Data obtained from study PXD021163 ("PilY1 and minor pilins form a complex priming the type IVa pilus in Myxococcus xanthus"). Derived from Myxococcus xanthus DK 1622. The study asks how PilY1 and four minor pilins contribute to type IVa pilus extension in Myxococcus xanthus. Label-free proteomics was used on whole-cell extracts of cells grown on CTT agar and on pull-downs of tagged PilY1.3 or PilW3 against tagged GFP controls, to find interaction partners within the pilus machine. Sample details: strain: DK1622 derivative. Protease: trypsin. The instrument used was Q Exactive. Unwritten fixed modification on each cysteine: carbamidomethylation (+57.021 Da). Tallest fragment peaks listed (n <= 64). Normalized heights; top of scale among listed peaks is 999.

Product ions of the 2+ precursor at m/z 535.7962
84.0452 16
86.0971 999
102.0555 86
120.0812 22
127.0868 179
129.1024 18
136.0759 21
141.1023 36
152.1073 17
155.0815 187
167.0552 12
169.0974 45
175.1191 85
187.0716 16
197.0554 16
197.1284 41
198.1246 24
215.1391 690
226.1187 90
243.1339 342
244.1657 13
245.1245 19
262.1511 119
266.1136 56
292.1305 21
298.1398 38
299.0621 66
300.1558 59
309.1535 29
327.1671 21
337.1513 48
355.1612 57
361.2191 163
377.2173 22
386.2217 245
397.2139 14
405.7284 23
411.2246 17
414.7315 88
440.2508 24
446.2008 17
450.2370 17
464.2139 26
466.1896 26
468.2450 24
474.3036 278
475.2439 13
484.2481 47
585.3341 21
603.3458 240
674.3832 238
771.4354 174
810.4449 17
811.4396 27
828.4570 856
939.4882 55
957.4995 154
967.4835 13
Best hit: LEGPAELVSR [99%]
Chemical formula: C46H79N13O16
Explained intensity: 90%
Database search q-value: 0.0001
Species: Myxococcus xanthus
Measured neutral mass: 1069.578 Da
Order not fixed by the main ion series: none
Ion assignments:
84.0452  imm(E-H2O)
86.0971  imm(L/I)
102.0555  imm(E)
127.0868  internal GP-CO
141.1023  internal PA-CO
155.0815  internal GP
169.0974  internal PA
175.1191  y1+
187.0716  internal EG
215.1391  a2+
226.1187  internal GPA
243.1339  b2+
245.1245  y2-NH3+
262.1511  y2+
298.1398  internal PAE
300.1558  b3+
355.1612  internal EGPA
361.2191  y3+
377.2173  y7-H2O++
386.2217  y7++
405.7284  y8-H2O++
411.2246  internal PAEL
414.7315  y8++
440.2508  a5+
450.2370  b5-H2O+
468.2450  b5+
474.3036  y4+
585.3341  y5-H2O+
603.3458  y5+
674.3832  y6+
771.4354  y7+
810.4449  y8-H2O+
828.4570  y8+
939.4882  y9-H2O+
957.4995  y9+